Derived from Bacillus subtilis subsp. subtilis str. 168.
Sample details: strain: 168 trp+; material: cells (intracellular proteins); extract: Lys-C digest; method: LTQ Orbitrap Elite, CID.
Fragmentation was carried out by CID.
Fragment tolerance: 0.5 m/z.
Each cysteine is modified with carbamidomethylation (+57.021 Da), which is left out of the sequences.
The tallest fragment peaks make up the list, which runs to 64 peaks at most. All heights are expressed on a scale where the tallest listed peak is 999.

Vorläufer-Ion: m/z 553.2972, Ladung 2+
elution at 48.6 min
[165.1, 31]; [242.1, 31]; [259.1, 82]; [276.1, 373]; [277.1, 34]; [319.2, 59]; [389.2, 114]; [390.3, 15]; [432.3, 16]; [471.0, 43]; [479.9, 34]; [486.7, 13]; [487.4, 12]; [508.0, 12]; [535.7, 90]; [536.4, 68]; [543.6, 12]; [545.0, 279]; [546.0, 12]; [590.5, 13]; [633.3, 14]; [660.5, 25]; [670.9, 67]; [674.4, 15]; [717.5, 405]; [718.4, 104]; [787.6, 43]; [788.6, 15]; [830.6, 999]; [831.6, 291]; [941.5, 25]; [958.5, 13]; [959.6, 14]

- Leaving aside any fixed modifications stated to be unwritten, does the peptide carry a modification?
  No reportable modification.

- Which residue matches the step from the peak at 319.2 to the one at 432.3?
  The distance between the peaks is 113.1, which fits the residue mass of leucine or isoleucine (L/I), 113.1.

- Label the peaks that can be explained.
  830.6 y8, 717.5 y7, 276.1 b2, 831.6 y8 isotope, 389.2 b3, 718.4 y7 isotope, 259.1 b2-NH3, 319.2 y3, 471.0 y9-H2O^2+, 787.6 b7, 479.9 y9^2+, 660.5 y6, 432.3 y4, 390.3 b3 isotope, 674.4 b6, 788.6 b7 isotope, 959.6 b9

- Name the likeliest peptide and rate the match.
  FQLGDLIGDK
ID confidence: 0.99

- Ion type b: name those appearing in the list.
  b2, b3, b6, b7 and b9.

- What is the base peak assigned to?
  The peak at m/z 830.6 comes from y8, that is, the last 8 residues (LGDLIGDK), charge 1+.

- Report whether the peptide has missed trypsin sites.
  None were missed.